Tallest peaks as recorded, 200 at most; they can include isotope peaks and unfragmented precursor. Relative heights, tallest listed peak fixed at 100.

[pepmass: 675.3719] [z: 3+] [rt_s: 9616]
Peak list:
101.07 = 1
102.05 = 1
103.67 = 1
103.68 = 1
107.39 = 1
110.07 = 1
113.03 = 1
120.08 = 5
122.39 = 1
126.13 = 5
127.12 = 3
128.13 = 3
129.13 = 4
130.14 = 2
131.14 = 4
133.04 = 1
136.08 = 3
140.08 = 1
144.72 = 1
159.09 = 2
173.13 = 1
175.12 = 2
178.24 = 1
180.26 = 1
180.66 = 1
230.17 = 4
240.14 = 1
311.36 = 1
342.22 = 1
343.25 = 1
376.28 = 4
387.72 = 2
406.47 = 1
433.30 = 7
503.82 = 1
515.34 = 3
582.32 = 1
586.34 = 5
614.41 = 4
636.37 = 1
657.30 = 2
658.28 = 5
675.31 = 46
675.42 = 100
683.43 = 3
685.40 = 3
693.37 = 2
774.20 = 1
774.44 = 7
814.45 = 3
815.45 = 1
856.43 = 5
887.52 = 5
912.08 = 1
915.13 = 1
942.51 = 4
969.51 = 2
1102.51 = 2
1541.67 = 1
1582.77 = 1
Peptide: [TMT6plex]-LNEVEQLLYYLQNR
Confidence: confident, 99%
Modified residues: a TMT 6/10/11-plex tag on the N-terminus; Share of listed intensity explained: 21%; Backbone bonds with an ion: 9 of 13; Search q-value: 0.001; Observed mass: 2023.094 Da
Peaks accounted for: Imm-Q at 101.07, Imm-E at 102.05, reporter at 126.13, reporter at 127.12, reporter at 128.13, reporter at 129.13, reporter at 130.14, reporter at 131.14, Imm-Y at 136.08, y1 at 175.12, intact tag at 230.17, b1 at 343.25, b3 at 586.34, b4 at 685.40, y5 at 693.37, b5 at 814.45, b5 13C at 815.45, y6 at 856.43, b6 at 942.51, y7 at 969.51

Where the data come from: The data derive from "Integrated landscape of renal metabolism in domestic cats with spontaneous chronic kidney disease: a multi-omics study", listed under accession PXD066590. The biological source of the sample is Felis catus. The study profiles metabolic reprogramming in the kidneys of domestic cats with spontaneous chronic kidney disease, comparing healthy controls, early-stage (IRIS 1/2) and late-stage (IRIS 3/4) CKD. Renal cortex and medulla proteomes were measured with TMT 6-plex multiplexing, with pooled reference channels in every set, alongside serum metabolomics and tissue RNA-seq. Enzymatic digestion was performed using trypsin. Analysis was carried out on Orbitrap Fusion Lumos.